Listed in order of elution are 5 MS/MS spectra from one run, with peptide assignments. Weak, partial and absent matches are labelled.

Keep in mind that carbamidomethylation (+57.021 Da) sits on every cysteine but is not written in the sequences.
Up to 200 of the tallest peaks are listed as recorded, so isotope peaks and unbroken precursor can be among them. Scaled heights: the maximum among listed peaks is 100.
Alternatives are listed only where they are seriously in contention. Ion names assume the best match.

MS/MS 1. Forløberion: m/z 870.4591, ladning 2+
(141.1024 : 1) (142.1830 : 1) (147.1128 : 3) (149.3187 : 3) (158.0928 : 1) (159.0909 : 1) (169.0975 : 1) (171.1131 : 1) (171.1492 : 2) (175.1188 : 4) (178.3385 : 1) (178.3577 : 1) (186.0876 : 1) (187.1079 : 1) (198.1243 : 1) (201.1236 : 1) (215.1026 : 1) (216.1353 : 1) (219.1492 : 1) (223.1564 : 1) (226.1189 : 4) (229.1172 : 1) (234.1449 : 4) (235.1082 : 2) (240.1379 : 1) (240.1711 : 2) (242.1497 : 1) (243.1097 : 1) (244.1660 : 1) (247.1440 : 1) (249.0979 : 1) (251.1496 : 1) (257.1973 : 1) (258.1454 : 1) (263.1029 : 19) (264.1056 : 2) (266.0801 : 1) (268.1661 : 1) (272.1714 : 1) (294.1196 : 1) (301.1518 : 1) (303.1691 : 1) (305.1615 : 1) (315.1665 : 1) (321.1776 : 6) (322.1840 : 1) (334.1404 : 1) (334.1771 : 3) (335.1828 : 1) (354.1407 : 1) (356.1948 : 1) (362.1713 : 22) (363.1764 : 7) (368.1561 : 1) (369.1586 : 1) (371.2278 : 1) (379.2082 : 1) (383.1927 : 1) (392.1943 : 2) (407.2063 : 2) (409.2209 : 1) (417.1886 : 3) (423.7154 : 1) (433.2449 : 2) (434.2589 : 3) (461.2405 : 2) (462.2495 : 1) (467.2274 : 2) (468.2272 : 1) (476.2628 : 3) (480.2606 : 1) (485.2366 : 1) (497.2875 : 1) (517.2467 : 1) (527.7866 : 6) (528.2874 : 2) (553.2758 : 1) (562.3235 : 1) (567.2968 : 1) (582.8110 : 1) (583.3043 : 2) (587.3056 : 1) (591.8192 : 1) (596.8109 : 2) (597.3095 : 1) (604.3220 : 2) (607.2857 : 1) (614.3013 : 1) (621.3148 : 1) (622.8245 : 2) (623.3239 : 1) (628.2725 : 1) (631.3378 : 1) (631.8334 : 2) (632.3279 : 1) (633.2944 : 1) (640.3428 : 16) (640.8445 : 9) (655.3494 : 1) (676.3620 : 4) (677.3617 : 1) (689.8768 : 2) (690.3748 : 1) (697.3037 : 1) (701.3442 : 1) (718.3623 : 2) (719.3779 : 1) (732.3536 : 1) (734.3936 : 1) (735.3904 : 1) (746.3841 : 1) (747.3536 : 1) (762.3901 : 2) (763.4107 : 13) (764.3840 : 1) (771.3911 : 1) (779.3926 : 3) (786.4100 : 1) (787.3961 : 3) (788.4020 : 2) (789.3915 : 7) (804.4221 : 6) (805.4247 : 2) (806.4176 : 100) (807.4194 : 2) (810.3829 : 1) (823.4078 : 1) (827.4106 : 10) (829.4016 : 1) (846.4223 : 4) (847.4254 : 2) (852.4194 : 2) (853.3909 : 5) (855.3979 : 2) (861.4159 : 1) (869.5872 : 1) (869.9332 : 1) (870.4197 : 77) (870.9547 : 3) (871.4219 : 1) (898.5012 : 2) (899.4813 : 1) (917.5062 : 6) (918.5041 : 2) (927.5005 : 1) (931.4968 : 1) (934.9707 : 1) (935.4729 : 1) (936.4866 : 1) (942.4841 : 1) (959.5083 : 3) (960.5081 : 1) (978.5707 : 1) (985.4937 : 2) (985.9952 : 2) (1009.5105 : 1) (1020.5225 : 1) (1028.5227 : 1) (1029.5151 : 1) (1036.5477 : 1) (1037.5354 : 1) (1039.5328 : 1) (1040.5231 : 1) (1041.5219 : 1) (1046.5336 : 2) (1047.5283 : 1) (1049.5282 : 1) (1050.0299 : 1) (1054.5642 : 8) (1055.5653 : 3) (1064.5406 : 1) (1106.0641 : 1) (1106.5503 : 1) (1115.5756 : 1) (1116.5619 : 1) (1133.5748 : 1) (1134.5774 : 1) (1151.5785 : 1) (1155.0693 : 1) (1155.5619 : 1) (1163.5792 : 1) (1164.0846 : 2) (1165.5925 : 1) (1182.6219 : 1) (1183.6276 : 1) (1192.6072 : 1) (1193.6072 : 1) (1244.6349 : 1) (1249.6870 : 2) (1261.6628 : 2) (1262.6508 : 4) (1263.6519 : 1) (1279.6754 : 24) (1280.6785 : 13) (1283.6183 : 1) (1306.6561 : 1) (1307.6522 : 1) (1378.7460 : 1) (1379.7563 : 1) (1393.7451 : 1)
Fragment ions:
147.1128,y1
187.1079,DV-CO internal
198.1243,PQ-CO internal
201.1236,LS internal
215.1026,DV internal
216.1353,y2-H2O
223.1564,HI-CO internal
226.1189,PQ internal
234.1449,y2
235.1082,a2
242.1497,IQ internal
243.1097,QN internal
251.1496,HI internal
263.1029,b2
264.1056,b2 isotope
303.1691,y3-H2O
321.1776,y3
322.1840,y3 isotope
334.1771,a3
335.1828,a3 isotope
356.1948,IQN internal
362.1713,b3
363.1764,PQH internal
379.2082,QHI internal
433.2449,a4
434.2589,y4
461.2405,b4
462.2495,VPQH internal
476.2628,PQHI internal
527.7866,y9^2+
528.2874,y9^2+ isotope
562.3235,y5
582.8110,y10-H2O^2+
583.3043,y10-NH3^2+
591.8192,y10^2+
604.3220,PQHIQ internal
631.3378,y11-H2O^2+
631.8334,y11-NH3^2+
640.3428,y11^2+
640.8445,y11^2+ isotope
676.3620,y6
677.3617,y6 isotope
689.8768,y12^2+
690.3748,y12^2+ isotope
718.3623,PQHIQN internal
786.4100,y7-H2O
787.3961,y7-NH3
788.4020,y7-NH3 isotope
804.4221,y7
805.4247,y7 isotope
823.4078,b7
917.5062,y8
918.5041,y8 isotope
1036.5477,y9-H2O
1037.5354,y9-NH3
1046.5336,b9-H2O
1047.5283,b9-H2O isotope
1054.5642,y9
1055.5653,y9 isotope
1165.5925,y10-NH3
1182.6219,y10
1183.6276,y10 isotope
1261.6628,y11-H2O
1262.6508,y11-NH3
1263.6519,y11-NH3 isotope
1279.6754,y11
1280.6785,y11 isotope
1306.6561,b11
1307.6522,b11 isotope
1378.7460,y12
1379.7563,y12 isotope
Leading candidate: FDVVPQHIQNQLSSK (confidence 99%)
Probable second peptide in the scan: NAYGSPSSPLLSAPPQR, charge 2, m/z 871.45; its peaks: y1 175.1188, b2 186.0876, y4 497.2875, y6 655.3494, y9 978.5707, y12 1249.6870, y14 1393.7451

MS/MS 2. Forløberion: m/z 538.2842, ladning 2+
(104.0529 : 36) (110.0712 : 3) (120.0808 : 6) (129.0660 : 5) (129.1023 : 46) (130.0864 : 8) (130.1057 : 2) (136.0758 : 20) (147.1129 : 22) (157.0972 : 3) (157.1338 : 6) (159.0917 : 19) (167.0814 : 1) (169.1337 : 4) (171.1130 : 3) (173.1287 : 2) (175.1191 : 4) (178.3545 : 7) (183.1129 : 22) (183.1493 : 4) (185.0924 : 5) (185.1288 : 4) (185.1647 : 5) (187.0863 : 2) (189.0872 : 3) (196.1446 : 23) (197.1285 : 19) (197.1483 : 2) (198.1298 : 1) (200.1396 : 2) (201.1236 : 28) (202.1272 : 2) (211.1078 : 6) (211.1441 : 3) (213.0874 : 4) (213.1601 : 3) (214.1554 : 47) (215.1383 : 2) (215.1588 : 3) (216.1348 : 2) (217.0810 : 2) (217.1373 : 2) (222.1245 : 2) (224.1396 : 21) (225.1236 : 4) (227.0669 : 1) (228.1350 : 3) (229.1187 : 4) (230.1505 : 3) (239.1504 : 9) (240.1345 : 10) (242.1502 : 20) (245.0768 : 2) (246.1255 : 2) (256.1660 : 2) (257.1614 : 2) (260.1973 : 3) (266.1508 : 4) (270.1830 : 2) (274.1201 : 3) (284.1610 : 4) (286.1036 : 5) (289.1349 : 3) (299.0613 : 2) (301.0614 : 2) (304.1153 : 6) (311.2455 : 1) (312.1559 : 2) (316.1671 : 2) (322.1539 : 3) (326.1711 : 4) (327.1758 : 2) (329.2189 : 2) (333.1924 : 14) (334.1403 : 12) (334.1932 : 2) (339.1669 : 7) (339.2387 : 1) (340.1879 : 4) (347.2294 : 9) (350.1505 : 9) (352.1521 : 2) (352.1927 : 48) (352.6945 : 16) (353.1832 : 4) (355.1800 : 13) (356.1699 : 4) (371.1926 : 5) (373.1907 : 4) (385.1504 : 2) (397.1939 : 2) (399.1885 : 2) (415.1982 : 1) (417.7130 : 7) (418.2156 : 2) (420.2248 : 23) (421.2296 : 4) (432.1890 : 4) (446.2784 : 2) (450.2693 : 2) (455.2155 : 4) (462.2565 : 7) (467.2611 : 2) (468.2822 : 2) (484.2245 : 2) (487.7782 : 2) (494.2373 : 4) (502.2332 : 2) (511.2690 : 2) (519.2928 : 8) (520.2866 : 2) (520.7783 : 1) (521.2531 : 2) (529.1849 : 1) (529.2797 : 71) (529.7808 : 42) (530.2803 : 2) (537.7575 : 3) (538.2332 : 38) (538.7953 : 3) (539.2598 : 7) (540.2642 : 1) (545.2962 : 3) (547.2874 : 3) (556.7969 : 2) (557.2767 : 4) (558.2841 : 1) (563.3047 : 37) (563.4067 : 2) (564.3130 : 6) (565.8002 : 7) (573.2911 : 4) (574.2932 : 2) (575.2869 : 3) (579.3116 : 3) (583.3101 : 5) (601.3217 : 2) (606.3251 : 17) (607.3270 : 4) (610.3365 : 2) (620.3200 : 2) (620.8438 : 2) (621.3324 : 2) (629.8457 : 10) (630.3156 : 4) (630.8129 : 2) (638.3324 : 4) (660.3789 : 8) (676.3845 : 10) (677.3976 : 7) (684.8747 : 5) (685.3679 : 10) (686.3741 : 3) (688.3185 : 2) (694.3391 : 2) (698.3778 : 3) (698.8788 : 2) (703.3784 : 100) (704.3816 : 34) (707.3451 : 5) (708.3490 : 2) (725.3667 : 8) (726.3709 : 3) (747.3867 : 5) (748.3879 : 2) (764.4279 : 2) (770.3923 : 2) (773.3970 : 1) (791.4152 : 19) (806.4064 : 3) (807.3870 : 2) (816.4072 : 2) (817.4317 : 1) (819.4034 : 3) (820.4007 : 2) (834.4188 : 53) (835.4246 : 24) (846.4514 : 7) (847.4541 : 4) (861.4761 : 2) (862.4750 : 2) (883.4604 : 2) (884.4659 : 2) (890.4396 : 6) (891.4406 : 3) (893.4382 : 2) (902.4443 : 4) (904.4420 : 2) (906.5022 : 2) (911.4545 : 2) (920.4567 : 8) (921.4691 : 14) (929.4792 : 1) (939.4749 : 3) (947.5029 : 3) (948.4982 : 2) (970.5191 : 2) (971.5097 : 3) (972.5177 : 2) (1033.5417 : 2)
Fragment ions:
104.0529,imm M
129.1023,y1-H2O
130.0864,y1-NH3
130.1057,y1-H2O isotope
147.1129,y1
157.0972,PS-CO internal
159.0917,imm W
167.0814,PS-H2O internal
185.0924,PS internal
214.1554,a2
215.1588,a2 isotope
224.1396,b2-H2O
225.1236,b2-NH3
242.1502,b2
246.1255,SW-CO internal
266.1508,PSV-H2O internal
274.1201,SW internal
284.1610,PSV internal
316.1671,y2-NH3
333.1924,y2
334.1932,y2 isotope
352.1927,y6^2+
352.6945,y6^2+ isotope
355.1800,b3-H2O
371.1926,PSVS internal
373.1907,b3
415.1982,MPSV internal
417.7130,y7^2+
418.2156,y7^2+ isotope
420.2248,y3
421.2296,y3 isotope
519.2928,y4
529.2797,precursor-H2O^2+
529.7808,precursor-H2O^2+ isotope
530.2803,precursor-H2O^2+ 2nd isotope
557.2767,b5
558.2841,b5 isotope
606.3251,y5
607.3270,y5 isotope
638.3324,b6-H2O
685.3679,y6-H2O
686.3741,y6-H2O isotope
703.3784,y6
704.3816,y6 isotope
725.3667,b7-H2O
726.3709,b7-H2O isotope
816.4072,y7-H2O
834.4188,y7
835.4246,y7 isotope
947.5029,y8
948.4982,y8 isotope
Leading candidate: QIMPSVSWK (confidence 99%)
Probable second peptide in the scan: EVQKPLEDITDSLK, charge 3, m/z 538.96; its peaks: b2 229.1187, y2 260.1973, y3 347.2294, y4 462.2565, y5 563.3047, y6 676.3845, y7 791.4152, y8 920.4567, b8 939.4749, y9 1033.5417

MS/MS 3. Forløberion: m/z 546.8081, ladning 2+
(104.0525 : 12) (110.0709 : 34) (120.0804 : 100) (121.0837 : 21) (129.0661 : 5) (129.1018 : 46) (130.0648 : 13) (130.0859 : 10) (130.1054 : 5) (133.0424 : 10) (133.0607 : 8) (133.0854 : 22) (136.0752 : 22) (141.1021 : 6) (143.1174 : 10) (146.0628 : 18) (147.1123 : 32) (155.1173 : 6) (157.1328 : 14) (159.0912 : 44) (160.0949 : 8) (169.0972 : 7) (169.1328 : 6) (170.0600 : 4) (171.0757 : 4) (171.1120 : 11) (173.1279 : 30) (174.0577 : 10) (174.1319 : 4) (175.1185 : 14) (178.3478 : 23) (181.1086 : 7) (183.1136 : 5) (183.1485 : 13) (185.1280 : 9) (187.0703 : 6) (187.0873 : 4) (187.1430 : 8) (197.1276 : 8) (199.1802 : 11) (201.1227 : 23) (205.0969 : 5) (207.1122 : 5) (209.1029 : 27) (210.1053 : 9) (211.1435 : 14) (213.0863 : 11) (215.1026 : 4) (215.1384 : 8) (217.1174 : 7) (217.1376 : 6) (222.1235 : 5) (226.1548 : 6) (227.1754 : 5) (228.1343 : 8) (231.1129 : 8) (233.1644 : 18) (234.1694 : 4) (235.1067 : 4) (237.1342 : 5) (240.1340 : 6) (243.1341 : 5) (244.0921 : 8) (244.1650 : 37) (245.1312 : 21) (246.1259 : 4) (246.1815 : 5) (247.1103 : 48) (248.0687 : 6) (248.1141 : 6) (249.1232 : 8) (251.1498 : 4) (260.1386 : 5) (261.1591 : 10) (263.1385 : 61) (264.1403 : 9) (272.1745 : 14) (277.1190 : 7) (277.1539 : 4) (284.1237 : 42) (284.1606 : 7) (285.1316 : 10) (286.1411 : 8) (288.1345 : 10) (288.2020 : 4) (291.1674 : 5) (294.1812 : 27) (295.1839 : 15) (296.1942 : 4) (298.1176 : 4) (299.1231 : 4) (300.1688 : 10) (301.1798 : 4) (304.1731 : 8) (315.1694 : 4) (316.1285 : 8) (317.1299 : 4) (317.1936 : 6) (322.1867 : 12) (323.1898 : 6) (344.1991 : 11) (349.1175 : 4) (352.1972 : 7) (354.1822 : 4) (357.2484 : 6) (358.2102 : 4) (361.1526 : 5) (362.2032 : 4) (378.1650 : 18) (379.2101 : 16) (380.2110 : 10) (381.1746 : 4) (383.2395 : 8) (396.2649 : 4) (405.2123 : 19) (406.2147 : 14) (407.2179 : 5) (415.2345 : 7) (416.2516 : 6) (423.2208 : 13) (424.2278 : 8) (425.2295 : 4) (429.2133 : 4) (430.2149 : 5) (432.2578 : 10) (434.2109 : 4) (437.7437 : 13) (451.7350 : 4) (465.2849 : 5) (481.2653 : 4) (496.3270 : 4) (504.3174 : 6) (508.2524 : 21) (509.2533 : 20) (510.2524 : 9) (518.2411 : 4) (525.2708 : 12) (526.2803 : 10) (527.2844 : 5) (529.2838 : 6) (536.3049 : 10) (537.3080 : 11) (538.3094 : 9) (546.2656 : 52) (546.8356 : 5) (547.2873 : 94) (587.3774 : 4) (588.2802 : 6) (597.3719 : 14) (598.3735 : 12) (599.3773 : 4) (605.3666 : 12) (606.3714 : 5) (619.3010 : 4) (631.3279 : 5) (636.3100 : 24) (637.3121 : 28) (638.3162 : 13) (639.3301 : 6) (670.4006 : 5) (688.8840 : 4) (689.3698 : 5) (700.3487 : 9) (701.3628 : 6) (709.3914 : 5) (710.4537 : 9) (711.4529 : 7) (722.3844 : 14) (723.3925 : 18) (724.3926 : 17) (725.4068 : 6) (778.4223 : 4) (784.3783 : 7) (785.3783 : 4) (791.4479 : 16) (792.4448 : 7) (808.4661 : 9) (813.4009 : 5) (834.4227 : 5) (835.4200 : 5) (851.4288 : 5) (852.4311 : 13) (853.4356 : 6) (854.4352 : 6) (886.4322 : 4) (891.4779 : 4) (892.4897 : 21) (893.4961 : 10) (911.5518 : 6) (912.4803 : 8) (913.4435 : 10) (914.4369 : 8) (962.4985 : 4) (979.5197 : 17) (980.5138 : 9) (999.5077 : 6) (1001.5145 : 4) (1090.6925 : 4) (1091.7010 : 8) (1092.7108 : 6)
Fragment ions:
120.0804,imm F
121.0837,imm F isotope
129.1018,y1-H2O
130.0859,y1-NH3
130.1054,y1-H2O isotope
147.1123,y1
159.0912,imm W
160.0949,imm W isotope
173.1279,a2
174.1319,a2 isotope
183.1136,b2-H2O
201.1227,b2
226.1548,y2-H2O
244.1650,y2
284.1606,b3-H2O
294.1812,y5-H2O^2+
357.2484,y3
358.2102,FLP internal
362.2032,TFL internal
437.7437,y7-H2O^2+
504.3174,y4
605.3666,y5
606.3714,y5 isotope
791.4479,y6
792.4448,y6 isotope
892.4897,y7
893.4961,y7 isotope
962.4985,y8-NH3
979.5197,y8
Leading candidate: LSTWTFLPK (confidence 50%) or ISTWTFLPK (confidence 50%)
Mass alone cannot separate the I and L versions.
Probable second peptide in the scan: HAIGEQFEWIEFK, charge 3, m/z 545.27; its peaks: b2 209.1029, b3 322.1867, b4 379.2101, y3 423.2208, b5 508.2524, y4 536.3049, b6 636.3100, y5 722.3844, y6 851.4288

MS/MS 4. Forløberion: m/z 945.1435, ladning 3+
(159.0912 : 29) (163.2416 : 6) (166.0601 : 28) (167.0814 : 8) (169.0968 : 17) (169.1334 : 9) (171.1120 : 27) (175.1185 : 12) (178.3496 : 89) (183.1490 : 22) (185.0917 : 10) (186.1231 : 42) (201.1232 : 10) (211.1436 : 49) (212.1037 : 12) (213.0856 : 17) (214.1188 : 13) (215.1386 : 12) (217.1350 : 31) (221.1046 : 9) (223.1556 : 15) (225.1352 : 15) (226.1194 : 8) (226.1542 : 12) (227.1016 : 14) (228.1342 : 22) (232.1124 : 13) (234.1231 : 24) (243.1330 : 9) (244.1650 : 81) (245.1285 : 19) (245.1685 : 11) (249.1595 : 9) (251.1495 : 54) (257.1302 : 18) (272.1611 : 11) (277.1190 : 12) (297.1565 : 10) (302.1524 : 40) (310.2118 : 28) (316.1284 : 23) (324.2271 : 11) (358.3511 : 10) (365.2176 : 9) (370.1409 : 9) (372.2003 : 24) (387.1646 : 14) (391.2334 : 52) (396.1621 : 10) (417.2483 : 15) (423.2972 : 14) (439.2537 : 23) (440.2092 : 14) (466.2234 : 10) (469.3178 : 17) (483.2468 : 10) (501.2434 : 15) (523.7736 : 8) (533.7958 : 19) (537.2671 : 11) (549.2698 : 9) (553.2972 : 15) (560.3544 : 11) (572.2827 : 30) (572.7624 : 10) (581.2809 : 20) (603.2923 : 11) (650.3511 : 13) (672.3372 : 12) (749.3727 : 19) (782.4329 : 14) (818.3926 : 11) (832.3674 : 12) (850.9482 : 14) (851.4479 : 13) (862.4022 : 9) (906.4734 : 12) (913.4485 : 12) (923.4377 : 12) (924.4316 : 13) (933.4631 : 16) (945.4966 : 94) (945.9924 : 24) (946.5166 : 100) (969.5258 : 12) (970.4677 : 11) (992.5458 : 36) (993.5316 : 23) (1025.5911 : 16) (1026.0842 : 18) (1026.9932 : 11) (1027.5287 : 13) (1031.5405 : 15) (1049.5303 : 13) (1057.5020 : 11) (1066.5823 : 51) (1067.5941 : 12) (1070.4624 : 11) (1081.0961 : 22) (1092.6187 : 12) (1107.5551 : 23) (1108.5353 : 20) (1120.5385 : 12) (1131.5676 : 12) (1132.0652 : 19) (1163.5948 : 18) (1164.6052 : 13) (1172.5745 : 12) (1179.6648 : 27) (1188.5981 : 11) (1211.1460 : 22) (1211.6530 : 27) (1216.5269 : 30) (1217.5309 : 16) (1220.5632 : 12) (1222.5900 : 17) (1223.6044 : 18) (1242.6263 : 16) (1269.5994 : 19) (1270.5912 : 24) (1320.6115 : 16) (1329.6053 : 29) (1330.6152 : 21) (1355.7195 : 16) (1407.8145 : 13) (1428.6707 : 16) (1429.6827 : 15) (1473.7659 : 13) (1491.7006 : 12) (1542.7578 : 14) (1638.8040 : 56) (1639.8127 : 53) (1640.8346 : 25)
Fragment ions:
159.0912,imm W
169.0968,b2-NH3
186.1231,b2
226.1542,y2-H2O
244.1650,y2
245.1685,y2 isotope
324.2271,PLI internal
372.2003,b3
387.1646,WEA internal
391.2334,y3
439.2537,b8-H2O^2+
501.2434,b4
553.2972,PLIDN internal
572.2827,b5
603.2923,y10-NH3^2+
650.3511,PLIDNP internal
749.3727,y12^2+
992.5458,y8
1107.5551,y9
1131.5676,y19^2+
1132.0652,y19^2+ isotope
1172.5745,b20^2+
1222.5900,y10
Leading candidate: GKWEAPLIDNPDFKDDPELYVFPK (confidence 50%) or GKWEAPLIDNPDFKDDPEIYVFPK (confidence 50%)
Mass alone cannot separate the I and L versions.

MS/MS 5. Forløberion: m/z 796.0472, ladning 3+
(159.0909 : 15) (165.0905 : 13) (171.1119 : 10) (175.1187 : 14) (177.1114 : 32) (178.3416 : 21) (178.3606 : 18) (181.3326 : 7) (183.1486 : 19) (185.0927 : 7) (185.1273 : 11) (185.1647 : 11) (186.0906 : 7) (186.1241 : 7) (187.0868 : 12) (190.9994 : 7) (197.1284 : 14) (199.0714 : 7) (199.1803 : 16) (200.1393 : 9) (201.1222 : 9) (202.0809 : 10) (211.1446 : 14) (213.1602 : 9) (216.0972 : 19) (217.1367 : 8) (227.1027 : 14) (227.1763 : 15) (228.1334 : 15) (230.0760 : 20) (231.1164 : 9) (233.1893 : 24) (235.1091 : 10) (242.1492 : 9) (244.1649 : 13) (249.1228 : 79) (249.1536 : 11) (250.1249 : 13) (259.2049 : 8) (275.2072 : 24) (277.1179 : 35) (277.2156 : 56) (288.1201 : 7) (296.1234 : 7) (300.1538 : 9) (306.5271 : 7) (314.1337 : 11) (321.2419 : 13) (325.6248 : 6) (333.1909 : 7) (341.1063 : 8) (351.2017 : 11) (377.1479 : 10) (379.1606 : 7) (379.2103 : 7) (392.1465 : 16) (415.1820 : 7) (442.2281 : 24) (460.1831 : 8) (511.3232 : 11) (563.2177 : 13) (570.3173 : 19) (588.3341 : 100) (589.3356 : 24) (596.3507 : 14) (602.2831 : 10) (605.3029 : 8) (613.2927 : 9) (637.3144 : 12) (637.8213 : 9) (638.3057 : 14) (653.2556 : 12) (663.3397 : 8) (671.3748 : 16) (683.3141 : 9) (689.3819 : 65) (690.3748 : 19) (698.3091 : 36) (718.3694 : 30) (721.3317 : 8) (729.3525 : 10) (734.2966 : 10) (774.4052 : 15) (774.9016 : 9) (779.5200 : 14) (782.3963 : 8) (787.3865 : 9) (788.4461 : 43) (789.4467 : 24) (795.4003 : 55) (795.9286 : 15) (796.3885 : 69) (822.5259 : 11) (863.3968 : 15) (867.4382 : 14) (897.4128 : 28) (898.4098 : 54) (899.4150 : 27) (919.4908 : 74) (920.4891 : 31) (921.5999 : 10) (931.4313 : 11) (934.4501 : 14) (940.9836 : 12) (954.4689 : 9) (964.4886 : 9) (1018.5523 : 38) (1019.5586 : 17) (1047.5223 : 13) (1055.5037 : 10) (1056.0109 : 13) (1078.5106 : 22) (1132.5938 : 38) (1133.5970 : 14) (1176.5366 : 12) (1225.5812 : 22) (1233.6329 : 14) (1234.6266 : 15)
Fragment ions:
249.1228,a2
250.1249,a2 isotope
275.2072,y2
277.1179,b2
288.1201,DAT internal
296.1234,PTD-H2O internal
300.1538,TPT internal
314.1337,PTD internal
377.1479,DNF internal
392.1465,b3
415.1820,TPTD internal
442.2281,PTDK internal
570.3173,y5-H2O
588.3341,y5
589.3356,y5 isotope
653.2556,b5
671.3748,y6-H2O
689.3819,y6
774.4052,y14^2+
774.9016,y14^2+ isotope
788.4461,y7
789.4467,y7 isotope
867.4382,y16^2+
919.4908,y8
920.4891,y8 isotope
940.9836,y17^2+
1018.5523,y9
1019.5586,y9 isotope
1055.5037,y19^2+
1056.0109,y19^2+ isotope
1132.5938,y10
1133.5970,y10 isotope
Leading candidate: FEDNFDATSNLNVMVTPTDKK (confidence 99%)

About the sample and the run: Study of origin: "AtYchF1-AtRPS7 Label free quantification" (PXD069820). The sample was obtained from Arabidopsis thaliana. Conditions of this sample: material: whole seedlings; time: 11 days old. Protein digestion was performed with trypsin. Data were collected with HCD fragmentation on Orbitrap Fusion Lumos.